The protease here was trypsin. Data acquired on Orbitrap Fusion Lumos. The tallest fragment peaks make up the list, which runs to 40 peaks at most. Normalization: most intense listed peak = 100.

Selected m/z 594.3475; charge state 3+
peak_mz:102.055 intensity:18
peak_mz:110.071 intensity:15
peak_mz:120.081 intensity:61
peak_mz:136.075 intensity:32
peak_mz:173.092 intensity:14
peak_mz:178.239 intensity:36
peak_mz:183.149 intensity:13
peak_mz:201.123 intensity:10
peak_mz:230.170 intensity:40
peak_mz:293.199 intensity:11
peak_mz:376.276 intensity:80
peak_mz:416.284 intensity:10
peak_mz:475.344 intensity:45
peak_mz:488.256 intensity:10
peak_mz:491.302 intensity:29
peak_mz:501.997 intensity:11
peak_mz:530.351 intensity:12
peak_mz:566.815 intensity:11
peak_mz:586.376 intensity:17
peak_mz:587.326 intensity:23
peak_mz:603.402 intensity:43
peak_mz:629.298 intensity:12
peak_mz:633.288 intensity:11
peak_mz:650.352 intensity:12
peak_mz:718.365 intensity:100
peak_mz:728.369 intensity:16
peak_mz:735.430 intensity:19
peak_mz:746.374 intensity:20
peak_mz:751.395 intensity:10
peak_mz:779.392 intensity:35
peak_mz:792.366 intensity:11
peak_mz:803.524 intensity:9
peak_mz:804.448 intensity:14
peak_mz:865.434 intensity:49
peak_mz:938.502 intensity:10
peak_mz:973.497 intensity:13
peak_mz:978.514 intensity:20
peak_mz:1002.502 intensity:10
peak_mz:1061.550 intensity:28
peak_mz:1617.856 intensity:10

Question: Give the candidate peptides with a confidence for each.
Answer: {"(tmt)-EEVMFLTVQVK(tmt)": 0.99}

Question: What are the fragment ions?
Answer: 102.055 (imm(E)) | 120.081 (imm(F)) | 201.123 (internal TV) | 230.170 (cleaved tag) | 376.276 (y(1)) | 475.344 (y(2)) | 488.256 (b(2)) | 586.376 (y(3)-NH3) | 587.326 (b(3)) | 603.402 (y(3)) | 718.365 (b(4)) | 803.524 (y(5)) | 865.434 (b(5)) | 978.514 (b(6)) | 1061.550 (b(7)-H2O)
Further peaks fit a co-eluting peptide: (tmt)-SWFEPLVQDM(ox)QR, charge 3, m/z 594.30; its peaks: 650.352 (b(3)) | 779.392 (b(4)) | 792.366 (y(6)) | 1002.502 (y(8))